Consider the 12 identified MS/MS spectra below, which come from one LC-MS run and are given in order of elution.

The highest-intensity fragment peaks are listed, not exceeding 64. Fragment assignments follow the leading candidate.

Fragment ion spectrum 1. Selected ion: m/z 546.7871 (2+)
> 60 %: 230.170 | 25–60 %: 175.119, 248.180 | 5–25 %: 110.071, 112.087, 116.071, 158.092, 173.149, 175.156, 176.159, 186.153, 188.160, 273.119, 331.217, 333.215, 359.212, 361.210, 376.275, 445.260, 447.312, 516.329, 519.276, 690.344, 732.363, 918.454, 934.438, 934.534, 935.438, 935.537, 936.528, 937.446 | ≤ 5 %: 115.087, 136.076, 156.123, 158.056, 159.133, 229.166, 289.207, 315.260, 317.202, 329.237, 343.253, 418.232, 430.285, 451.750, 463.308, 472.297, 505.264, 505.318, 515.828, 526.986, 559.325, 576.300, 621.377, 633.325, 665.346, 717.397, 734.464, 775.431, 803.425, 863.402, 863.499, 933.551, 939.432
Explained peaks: 112.087: imm R-NH3 | 158.092: y1-NH3 | 175.119: y1 | 230.170: tag ion | 273.119: y2-NH3 | 333.215: a1 | 361.210: b1 | 418.232: b2 | 505.264: b3 | 576.300: b4 | 633.325: b5 | 690.344: b6 | 732.363: y8 | 775.431: a7 | 803.425: b7 | 918.454: b8
Proposed sequence: (tmt)-MGSAGGLDR [98%]
Modifications: a TMT 6/10/11-plex tag on the N-terminus; Monoisotopic mass: 1091.5596 Da; Mass error: +0.0 ppm

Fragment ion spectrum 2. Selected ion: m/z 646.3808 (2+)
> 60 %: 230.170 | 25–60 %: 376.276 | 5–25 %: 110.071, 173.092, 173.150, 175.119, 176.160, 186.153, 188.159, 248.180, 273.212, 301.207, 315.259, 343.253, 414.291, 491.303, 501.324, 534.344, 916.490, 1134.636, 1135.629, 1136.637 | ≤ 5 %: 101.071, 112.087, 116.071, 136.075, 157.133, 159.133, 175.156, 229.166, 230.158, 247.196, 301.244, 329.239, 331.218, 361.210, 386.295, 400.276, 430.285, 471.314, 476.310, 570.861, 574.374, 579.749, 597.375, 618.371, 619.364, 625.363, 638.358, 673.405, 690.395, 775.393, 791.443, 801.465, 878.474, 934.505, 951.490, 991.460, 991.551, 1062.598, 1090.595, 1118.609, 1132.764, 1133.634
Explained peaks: 101.071: imm Q | 230.170: tag ion | 273.212: a1 | 301.207: b1 | 376.276: y1 | 386.295: a2 | 414.291: b2 | 491.303: y2 | 501.324: b3 | 619.364: y3 | 673.405: b5 | 690.395: y4 | 791.443: y5 | 801.465: b6 | 878.474: y6 | 916.490: b7 | 991.551: y7
Proposed sequence: (tmt)-ALSTAQDK(tmt) [99%]
Modifications: a TMT 6/10/11-plex tag on the N-terminus and a TMT 6/10/11-plex tag on K8; Monoisotopic mass: 1290.7549 Da; Mass error: -6.1 ppm

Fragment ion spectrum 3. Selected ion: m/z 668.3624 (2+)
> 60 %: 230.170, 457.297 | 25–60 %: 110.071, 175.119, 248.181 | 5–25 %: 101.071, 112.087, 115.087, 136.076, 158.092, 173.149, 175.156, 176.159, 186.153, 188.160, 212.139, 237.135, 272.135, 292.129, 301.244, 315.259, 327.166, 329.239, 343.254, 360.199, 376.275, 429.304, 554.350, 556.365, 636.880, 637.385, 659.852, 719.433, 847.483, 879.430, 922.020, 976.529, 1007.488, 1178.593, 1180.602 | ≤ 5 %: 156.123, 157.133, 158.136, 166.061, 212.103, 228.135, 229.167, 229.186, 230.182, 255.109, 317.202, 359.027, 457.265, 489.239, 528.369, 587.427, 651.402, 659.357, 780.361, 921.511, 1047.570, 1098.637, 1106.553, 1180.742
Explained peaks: 101.071: imm Q | 112.087: imm R-NH3 | 136.076: imm Y | 158.092: y1-NH3 | 175.119: y1 | 230.170: tag ion | 272.135: y2-NH3 | 301.244: a1 | 329.239: b1 | 360.199: y3 | 429.304: a2 | 457.297: b2 | 489.239: y4 | 528.369: a3 | 556.365: b3 | 659.357: parent-H2O++ | 659.852: parent-NH3++ | 719.433: b4 | 780.361: y6 | 847.483: b5 | 879.430: y7 | 976.529: b6 | 1007.488: y8 | 1047.570: b7
Proposed sequence: (tmt)-VQVYQEANR [99%]
Modifications: a TMT 6/10/11-plex tag on the N-terminus; Monoisotopic mass: 1334.7146 Da; Mass error: -3.2 ppm

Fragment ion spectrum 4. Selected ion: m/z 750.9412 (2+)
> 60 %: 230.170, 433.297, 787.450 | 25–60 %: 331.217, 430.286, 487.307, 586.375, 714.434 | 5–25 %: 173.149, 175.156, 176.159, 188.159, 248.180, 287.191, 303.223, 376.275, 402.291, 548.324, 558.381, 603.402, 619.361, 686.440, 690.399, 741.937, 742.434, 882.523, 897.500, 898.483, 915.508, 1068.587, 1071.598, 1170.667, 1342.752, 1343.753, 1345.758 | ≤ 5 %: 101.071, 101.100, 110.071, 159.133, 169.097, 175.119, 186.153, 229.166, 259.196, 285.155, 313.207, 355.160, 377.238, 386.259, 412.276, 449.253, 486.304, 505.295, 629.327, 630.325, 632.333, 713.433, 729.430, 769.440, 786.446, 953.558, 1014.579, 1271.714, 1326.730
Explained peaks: 101.071: imm Q | 169.097: internal PA | 230.170: tag ion | 285.155: internal GVQ | 303.223: a1 | 331.217: b1 | 355.160: internal PAAD | 376.275: y1 | 402.291: a2 | 412.276: b2-H2O | 430.286: b2 | 433.297: y2 | 449.253: y7-H2O++ | 487.307: b3 | 548.324: y3 | 558.381: a4 | 586.375: b4 | 619.361: y4 | 686.440: a5 | 690.399: y5 | 714.434: b5 | 741.937: parent-H2O++ | 742.434: parent-NH3++ | 769.440: y6-H2O | 787.450: y6 | 882.523: b7 | 897.500: y7-H2O | 898.483: y7-NH3 | 915.508: y7 | 953.558: b8 | 1014.579: y8 | 1068.587: b9 | 1071.598: y9 | 1170.667: y10
Proposed sequence: (tmt)-TVGVQPAADGK(tmt) [99%]
Modifications: a TMT 6/10/11-plex tag on the N-terminus and a TMT 6/10/11-plex tag on K11; Monoisotopic mass: 1499.8713 Da; Mass error: -2.3 ppm

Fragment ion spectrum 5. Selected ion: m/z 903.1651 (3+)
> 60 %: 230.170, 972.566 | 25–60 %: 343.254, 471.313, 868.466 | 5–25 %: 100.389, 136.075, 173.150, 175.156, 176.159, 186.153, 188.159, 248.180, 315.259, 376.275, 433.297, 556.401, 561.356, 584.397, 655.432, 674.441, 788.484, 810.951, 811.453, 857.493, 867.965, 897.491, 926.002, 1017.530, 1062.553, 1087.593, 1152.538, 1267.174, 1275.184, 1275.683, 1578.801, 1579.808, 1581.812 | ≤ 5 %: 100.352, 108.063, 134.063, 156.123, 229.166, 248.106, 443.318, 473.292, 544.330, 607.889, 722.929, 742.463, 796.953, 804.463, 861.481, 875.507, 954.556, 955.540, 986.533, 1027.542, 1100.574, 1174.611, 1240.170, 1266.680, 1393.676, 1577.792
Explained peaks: 136.075: imm Y | 230.170: tag ion | 315.259: a1 | 343.254: b1 | 376.275: y1 | 433.297: y2 | 443.318: a2 | 471.313: b2 | 473.292: internal K(tmt)D | 544.330: y3-NH3 | 556.401: a3 | 561.356: y3 | 584.397: b3 | 655.432: b4 | 674.441: y4 | 722.929: y9++ | 742.463: b5 | 788.484: y5 | 804.463: y10++ | 810.951: b10++ | 811.453: b10++ isotope | 857.493: b6 | 861.481: y11++ | 868.466: b11++ | 875.507: y6 | 897.491: parent-NH3+++ | 926.002: y12++ | 954.556: y7-H2O | 955.540: y7-NH3 | 972.566: y7 | 986.533: b7 | 1017.530: b14++ | 1062.553: y15++ | 1087.593: y8 | 1100.574: b8 | 1174.611: y17-NH3++
Proposed sequence: (tmt)-LQIASDENYK(tmt)DPSNLQGK(tmt) [99%]
Modifications: a TMT 6/10/11-plex tag on the N-terminus, a TMT 6/10/11-plex tag on K10 and a TMT 6/10/11-plex tag on K18; Monoisotopic mass: 2706.4797 Da; Mass error: -2.3 ppm

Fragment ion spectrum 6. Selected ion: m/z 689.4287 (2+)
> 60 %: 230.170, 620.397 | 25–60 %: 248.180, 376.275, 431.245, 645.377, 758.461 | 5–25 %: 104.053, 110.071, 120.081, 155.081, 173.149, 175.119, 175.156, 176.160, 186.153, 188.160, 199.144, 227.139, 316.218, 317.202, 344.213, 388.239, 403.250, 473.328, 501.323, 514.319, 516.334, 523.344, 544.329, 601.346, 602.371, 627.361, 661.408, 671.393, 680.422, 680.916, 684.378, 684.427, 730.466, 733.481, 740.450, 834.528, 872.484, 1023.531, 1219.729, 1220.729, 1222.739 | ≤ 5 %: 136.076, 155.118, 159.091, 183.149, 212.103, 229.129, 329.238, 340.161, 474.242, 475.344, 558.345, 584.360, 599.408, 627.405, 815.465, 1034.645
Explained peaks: 120.081: imm F | 230.170: tag ion | 316.218: a1 | 344.213: b1 | 376.275: y1 | 403.250: a2 | 431.245: b2 | 516.334: a3 | 523.344: y2 | 544.329: b3 | 620.397: y3 | 627.361: b4-H2O | 645.377: b4 | 680.422: parent-H2O++ | 680.916: parent-NH3++ | 730.466: a5 | 733.481: y4 | 740.450: b5-H2O | 758.461: b5 | 834.528: y5 | 1034.645: y7
Proposed sequence: (tmt)-NSITIPFK(tmt) [99%]
Modifications: a TMT 6/10/11-plex tag on the N-terminus and a TMT 6/10/11-plex tag on K8; Monoisotopic mass: 1376.8433 Da; Mass error: -0.4 ppm

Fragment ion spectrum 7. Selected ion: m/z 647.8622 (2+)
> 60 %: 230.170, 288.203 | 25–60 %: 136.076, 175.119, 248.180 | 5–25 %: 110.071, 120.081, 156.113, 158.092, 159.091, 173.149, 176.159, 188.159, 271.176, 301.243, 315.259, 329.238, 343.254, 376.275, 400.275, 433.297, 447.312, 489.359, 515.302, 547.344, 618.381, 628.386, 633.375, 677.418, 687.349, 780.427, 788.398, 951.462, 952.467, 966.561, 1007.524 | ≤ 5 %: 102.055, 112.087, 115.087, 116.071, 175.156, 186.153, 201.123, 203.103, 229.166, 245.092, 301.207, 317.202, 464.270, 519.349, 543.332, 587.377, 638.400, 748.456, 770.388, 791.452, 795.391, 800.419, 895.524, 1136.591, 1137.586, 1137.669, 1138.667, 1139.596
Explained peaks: 112.087: imm R-NH3 | 136.076: imm Y | 158.092: y1-NH3 | 175.119: y1 | 230.170: tag ion | 271.176: y2-NH3 | 288.203: y2 | 315.259: a1 | 343.254: b1 | 400.275: b2 | 515.302: b3 | 628.386: b4 | 780.427: y6 | 791.452: b5 | 952.467: y8 | 1007.524: b7
Proposed sequence: (tmt)-IGDLYTDLR [99%]
Modifications: a TMT 6/10/11-plex tag on the N-terminus; Monoisotopic mass: 1293.7132 Da; Mass error: -2.6 ppm
Likely interfering peptide: (tmt)-SPASDTYIVFGEAK(tmt), 3+, precursor 648.36. Ions: 376.275: y1 | 447.312: y2 | 633.375: y4 | 687.349: b5 | 788.398: b6 | 951.462: b7

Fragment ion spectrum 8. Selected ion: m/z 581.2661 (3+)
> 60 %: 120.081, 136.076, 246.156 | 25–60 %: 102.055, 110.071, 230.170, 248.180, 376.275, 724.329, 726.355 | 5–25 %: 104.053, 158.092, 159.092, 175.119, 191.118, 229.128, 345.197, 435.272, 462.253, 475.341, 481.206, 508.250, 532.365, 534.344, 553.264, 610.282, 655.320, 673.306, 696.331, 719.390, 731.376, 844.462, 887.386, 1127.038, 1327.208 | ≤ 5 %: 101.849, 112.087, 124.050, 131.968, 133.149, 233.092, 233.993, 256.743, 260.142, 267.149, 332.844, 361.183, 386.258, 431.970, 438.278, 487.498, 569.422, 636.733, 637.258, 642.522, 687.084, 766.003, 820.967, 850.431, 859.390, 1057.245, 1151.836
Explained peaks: 102.055: imm E | 112.087: imm R-NH3 | 120.081: imm F | 136.076: imm Y | 158.092: y1-NH3 | 175.119: y1 | 229.128: y2-NH3 | 230.170: tag ion | 246.156: y2 | 361.183: y3 | 481.206: internal AFFD | 508.250: y4 | 553.264: b2 | 610.282: b3 | 655.320: y5 | 696.331: a4 | 724.329: b4 | 726.355: y6 | 859.390: a5 | 887.386: b5
Proposed sequence: (tmt)-YC(cam)GNYEAFFDAR [99%]
Modifications: a TMT 6/10/11-plex tag on the N-terminus and carbamidomethylation on C2; Monoisotopic mass: 1740.7769 Da; Mass error: -0.2 ppm

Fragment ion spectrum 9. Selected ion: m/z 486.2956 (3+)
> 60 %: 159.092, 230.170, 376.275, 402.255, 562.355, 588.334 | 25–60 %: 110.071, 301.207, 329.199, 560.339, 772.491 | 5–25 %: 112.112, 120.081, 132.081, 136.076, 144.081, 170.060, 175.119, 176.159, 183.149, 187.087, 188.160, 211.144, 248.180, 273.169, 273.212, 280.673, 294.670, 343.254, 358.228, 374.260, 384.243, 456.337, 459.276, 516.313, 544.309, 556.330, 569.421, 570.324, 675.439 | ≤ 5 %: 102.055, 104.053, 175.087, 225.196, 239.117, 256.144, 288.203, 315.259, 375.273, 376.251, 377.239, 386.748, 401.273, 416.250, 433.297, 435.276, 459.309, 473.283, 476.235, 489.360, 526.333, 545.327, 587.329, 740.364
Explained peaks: 159.092: imm W | 183.149: internal PL-CO | 211.144: internal PL | 230.170: tag ion | 273.169: y2-NH3++ | 273.212: a1 | 301.207: b1 | 374.260: a2 | 376.275: y1 | 384.243: b2-H2O | 386.748: y4++ | 402.255: b2 | 435.276: y5++ | 545.327: y2-NH3 | 560.339: a3 | 562.355: y2 | 570.324: b3-H2O | 588.334: b3 | 675.439: y3 | 772.491: y4
Proposed sequence: (tmt)-ATWPPLWK(tmt) [99%]
Modifications: a TMT 6/10/11-plex tag on the N-terminus and a TMT 6/10/11-plex tag on K8; Monoisotopic mass: 1455.8644 Da; Mass error: +0.4 ppm

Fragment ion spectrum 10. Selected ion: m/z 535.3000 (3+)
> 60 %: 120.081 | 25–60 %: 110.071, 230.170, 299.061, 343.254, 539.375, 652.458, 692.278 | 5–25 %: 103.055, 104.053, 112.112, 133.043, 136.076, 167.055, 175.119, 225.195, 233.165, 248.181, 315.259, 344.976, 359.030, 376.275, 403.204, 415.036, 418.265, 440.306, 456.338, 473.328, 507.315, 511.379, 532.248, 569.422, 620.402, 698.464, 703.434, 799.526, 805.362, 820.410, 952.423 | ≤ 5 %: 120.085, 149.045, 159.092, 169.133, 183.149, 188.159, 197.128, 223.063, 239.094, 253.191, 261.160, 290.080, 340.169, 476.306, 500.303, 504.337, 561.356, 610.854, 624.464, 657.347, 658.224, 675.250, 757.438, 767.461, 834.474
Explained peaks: 120.081: imm F | 133.043: imm C(cam) | 169.133: internal PV-CO | 175.119: y1 | 197.128: internal PV | 230.170: tag ion | 233.165: internal IF-CO | 261.160: internal IF | 290.080: internal C(cam)E | 315.259: a1 | 343.254: b1 | 403.204: y3 | 440.306: b2 | 511.379: a3 | 532.248: y4 | 539.375: b3 | 624.464: a4 | 652.458: b4 | 675.250: y5-NH3 | 692.278: y5 | 799.526: b5 | 805.362: y6 | 952.423: y7
Proposed sequence: (tmt)-LPVIFIC(cam)ENNR [99%]
Modifications: a TMT 6/10/11-plex tag on the N-terminus and carbamidomethylation on C7; Monoisotopic mass: 1602.8755 Da; Mass error: +1.7 ppm

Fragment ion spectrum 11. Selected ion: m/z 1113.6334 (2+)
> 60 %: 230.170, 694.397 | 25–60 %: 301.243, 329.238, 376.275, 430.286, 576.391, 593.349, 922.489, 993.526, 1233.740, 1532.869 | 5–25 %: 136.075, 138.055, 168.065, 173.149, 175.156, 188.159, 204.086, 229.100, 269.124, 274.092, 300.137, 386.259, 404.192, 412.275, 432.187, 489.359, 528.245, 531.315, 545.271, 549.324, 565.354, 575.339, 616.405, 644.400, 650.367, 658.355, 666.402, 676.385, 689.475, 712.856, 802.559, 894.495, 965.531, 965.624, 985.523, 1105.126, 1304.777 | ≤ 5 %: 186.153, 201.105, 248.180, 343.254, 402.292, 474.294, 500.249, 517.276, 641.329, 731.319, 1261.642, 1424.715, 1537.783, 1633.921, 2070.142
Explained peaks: 136.075: imm Y | 201.105: internal PM-CO | 229.100: internal PM | 230.170: tag ion | 269.124: internal PGN | 300.137: internal PMA | 301.243: a1 | 329.238: b1 | 376.275: y1 | 402.292: a2 | 412.275: b2-H2O | 430.286: b2 | 432.187: internal PGNY | 489.359: y2 | 545.271: internal PGNYL | 565.354: a3 | 575.339: b3-H2O | 576.391: y3 | 593.349: b3 | 658.355: internal PGNYLI | 666.402: a4 | 676.385: b4-H2O | 689.475: y4 | 694.397: b4 | 802.559: y5 | 894.495: a6 | 922.489: b6 | 965.531: a7 | 965.624: y6 | 993.526: b7 | 1105.126: parent-NH3++ | 1233.740: y9 | 1261.642: b10 | 1304.777: y10 | 1424.715: b11 | 1532.869: y12 | 1537.783: b12 | 1633.921: y13
Proposed sequence: (tmt)-VTYTPMAPGNYLISIK(tmt) [99%]
Modifications: a TMT 6/10/11-plex tag on the N-terminus and a TMT 6/10/11-plex tag on K16; Monoisotopic mass: 2225.2536 Da; Mass error: -0.6 ppm

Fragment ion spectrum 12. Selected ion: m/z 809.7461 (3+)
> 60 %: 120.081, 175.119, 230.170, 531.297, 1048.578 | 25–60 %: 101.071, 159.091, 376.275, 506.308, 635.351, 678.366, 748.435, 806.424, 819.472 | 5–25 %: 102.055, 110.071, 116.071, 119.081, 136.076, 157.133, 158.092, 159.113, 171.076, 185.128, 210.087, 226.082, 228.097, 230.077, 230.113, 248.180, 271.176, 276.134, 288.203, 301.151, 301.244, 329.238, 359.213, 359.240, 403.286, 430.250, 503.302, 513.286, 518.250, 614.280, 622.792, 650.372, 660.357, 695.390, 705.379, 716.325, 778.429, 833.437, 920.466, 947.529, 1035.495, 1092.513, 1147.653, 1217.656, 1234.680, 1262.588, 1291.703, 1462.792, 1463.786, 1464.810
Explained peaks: 101.071: imm Q | 102.055: imm E | 120.081: imm F | 157.133: internal AL-CO | 158.092: y1-NH3 | 175.119: y1 | 185.128: internal AL | 230.077: internal ND | 230.113: internal TQ | 230.170: tag ion | 271.176: y2-NH3 | 276.134: internal FQ | 288.203: y2 | 301.151: internal TQA | 359.213: b1 | 359.240: y3 | 430.250: b2 | 503.302: a3 | 506.308: y4 | 513.286: b3-H2O | 531.297: b3 | 635.351: y5 | 650.372: a4 | 660.357: b4-H2O | 678.366: b4 | 748.435: y6 | 778.429: a5 | 806.424: b5 | 819.472: y7 | 920.466: b6 | 947.529: y8 | 1035.495: b7 | 1048.578: y9 | 1092.513: b8 | 1147.653: y10 | 1217.656: y11-NH3 | 1234.680: y11 | 1262.588: b10-H2O
Proposed sequence: (tmt)-EATFQNDGTSVTQALEFAIR [99%]
Modifications: a TMT 6/10/11-plex tag on the N-terminus; Monoisotopic mass: 2426.2281 Da; Mass error: -4.8 ppm

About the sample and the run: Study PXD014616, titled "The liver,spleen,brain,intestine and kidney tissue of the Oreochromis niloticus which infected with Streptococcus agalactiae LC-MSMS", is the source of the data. The sample originates from Oreochromis niloticus niloticus. Nile tilapia were infected with a virulent Streptococcus agalactiae strain (HN016) or its attenuated passage-derived strain (YM001), alongside uninfected controls, to study how the pathogen causes acute meningitis. Host tissues were analysed by TMT-labelled quantitative proteomics with high-pH peptide fractionation. Experimental condition: fraction: 10. The proteins were cleaved with trypsin. The instrument in this experiment was Q Exactive; ions were fragmented by HCD.